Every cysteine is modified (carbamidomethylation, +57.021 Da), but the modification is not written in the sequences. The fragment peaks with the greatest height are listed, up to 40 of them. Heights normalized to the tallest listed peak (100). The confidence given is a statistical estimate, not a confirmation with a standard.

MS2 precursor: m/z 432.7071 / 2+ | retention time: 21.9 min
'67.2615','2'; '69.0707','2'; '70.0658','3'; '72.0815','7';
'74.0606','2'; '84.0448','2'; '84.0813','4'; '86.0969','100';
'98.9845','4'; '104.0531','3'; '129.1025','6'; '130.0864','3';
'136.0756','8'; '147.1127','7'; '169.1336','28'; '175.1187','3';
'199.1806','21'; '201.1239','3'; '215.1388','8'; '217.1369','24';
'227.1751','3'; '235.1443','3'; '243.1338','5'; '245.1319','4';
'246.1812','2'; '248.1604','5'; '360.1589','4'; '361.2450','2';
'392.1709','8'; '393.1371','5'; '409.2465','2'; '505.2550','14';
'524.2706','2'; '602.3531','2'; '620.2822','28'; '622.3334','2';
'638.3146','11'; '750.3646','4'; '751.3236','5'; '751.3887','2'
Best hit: LMDIGCR - 99%
Mods: only the fixed ones
Precursor error: +0.4 ppm
Source protein: Uncharacterized protein (NEZAVI_LOCUS235, A0A9P0GWJ9)
Location: 536-542
Species: Nezara viridula
Observed mass: 863.400 Da
Marked peaks: 86.0969: imm L/I, 104.0531: imm M, 175.1187: y1, 217.1369: a2, 245.1319: b2, 360.1589: b3, 392.1709: y3, 505.2550: y4, 620.2822: y5, 751.3236: y6

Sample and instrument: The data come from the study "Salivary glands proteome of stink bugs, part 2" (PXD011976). The origin of the sample is Nezara viridula. Conditions of this sample: material: salivary glands; sex and stage: mature female; extract: soluble protein extract, trypsin digest. Proteins were subjected to digestion with trypsin. The mass spectrometer was Q Exactive Plus.